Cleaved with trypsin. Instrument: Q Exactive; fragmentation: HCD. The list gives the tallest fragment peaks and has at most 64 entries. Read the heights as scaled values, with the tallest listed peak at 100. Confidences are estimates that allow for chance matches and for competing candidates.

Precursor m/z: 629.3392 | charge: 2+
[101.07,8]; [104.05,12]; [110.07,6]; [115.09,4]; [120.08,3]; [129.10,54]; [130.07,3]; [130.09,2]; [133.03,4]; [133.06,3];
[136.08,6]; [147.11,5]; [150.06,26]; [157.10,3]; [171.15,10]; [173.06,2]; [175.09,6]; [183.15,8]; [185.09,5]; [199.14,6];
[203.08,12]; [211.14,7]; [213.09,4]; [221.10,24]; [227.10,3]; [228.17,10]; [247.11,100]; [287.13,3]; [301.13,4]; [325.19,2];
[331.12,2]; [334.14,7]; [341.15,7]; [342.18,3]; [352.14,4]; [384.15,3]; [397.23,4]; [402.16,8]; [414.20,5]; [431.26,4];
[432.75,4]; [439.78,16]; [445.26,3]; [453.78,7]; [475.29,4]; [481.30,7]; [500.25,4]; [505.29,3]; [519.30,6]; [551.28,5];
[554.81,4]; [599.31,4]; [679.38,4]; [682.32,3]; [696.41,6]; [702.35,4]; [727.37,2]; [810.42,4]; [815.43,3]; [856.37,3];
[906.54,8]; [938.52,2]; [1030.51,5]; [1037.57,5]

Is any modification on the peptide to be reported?
No reportable modification.

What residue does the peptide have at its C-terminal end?
Methionine, M.

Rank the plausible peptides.
VKKPENPLMAM, 0.99

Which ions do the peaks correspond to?
150.06,y1
221.10,y2
352.14,y3
1030.51,y9
228.17,b2
397.23,b7^2+
906.54,b8
453.78,b8^2+
519.30,b9^2+
554.81,b10^2+
203.08,y2-H2O
211.14,b2-NH3
679.38,b6-NH3
445.26,b8-NH3^2+
325.19,NPL internal
341.15,PEN internal
342.18,PLM internal
551.28,PENPL internal
682.32,PENPLM internal
104.05,imm. M

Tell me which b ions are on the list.
b2, b7, b8, b9 and b10.

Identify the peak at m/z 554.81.
Peak m/z 554.81 -> b10^2+: the first 10 residues (VKKPENPLMA), charge 2+.

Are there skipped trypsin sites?
The number of missed sites is 1: after K2.

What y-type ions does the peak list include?
y1, y2, y3 and y9.